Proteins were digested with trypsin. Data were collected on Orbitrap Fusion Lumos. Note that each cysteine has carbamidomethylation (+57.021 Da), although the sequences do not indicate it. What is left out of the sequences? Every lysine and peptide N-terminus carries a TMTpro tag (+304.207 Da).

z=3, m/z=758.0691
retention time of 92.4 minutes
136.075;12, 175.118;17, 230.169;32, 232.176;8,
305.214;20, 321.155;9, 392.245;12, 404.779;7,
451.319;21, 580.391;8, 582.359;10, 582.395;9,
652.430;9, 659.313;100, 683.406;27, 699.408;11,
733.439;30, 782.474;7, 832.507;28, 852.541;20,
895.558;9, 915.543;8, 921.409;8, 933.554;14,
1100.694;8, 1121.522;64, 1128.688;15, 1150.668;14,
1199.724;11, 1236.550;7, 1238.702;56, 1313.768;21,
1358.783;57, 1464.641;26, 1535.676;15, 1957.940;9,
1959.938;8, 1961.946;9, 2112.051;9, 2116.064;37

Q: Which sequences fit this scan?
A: KAPMDSLFDYGTYR - firm, 99%

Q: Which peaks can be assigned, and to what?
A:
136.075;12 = imm Y, 175.118;17 = y1, 230.169;32 = ?, 232.176;8 = ?,
305.214;20 = cleaved tag, 321.155;9 = y2-17, 392.245;12 = ?, 404.779;7 = b2^2+,
451.319;21 = ?, 580.391;8 = ?, 582.359;10 = ?, 582.395;9 = ?,
652.430;9 = ?, 659.313;100 = y5, 683.406;27 = ?, 699.408;11 = ?,
733.439;30 = ?, 782.474;7 = ?, 832.507;28 = ?, 852.541;20 = ?,
895.558;9 = ?, 915.543;8 = ?, 921.409;8 = y7, 933.554;14 = ?,
1100.694;8 = ?, 1121.522;64 = y9, 1128.688;15 = ?, 1150.668;14 = ?,
1199.724;11 = ?, 1236.550;7 = y10, 1238.702;56 = b6, 1313.768;21 = ?,
1358.783;57 = ?, 1464.641;26 = y12, 1535.676;15 = y13, 1957.940;9 = ?,
1959.938;8 = ?, 1961.946;9 = ?, 2112.051;9 = ?, 2116.064;37 = ?
Further peaks fit a co-eluting peptide: SLDLVTMK (2+), giving 451.319 y1 | 582.359 y2 | 683.406 y3 | 733.439 b4 | 782.474 y4 | 832.507 b5 | 895.558 y5 | 933.554 b6